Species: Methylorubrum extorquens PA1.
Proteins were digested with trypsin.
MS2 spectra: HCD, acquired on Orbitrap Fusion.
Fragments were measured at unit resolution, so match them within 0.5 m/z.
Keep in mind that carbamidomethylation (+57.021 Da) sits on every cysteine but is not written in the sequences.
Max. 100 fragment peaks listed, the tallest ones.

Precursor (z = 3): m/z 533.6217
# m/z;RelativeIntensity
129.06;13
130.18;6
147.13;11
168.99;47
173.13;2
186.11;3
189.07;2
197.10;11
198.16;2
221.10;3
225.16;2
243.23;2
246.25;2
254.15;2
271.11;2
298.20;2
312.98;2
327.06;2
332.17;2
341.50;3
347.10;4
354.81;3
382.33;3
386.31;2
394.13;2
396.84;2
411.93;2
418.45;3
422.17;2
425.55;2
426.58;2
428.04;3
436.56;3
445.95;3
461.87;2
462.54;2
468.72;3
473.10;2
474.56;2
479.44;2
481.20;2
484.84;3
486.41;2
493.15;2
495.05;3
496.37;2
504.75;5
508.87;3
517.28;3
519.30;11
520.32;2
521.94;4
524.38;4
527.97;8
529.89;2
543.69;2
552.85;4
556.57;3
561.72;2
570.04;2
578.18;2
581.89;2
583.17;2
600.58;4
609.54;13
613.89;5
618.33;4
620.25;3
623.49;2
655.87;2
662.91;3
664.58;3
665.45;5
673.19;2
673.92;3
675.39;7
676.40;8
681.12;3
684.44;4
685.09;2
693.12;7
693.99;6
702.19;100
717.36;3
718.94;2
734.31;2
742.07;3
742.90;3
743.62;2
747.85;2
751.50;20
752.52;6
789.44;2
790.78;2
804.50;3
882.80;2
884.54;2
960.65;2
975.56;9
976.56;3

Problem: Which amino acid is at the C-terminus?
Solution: Lysine [K].

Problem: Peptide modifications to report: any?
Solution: Nope.

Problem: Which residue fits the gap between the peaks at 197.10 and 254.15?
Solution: The peaks are 57.05 apart, matching glycine (G) with residue mass 57.02.

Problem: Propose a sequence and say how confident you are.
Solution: PVGQGGKGNEGVTATVK
Assignment confidence: 99%

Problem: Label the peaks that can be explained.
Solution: 129.06 (y1-H2O) | 147.13 (y1) | 168.99 (a2) | 197.10 (b2) | 254.15 (b3) | 519.30 (y5) | 520.32 (y5 isotope) | 527.97 (parent-H2O+++) | 609.54 (y13++) | 618.33 (y6) | 675.39 (y7) | 702.19 (y15++) | 751.50 (y16++) | 804.50 (y8) | 975.56 (y10) | 976.56 (y10 isotope)

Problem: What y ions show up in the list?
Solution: y1, y5, y6, y7, y8, y10, y13, y15 and y16.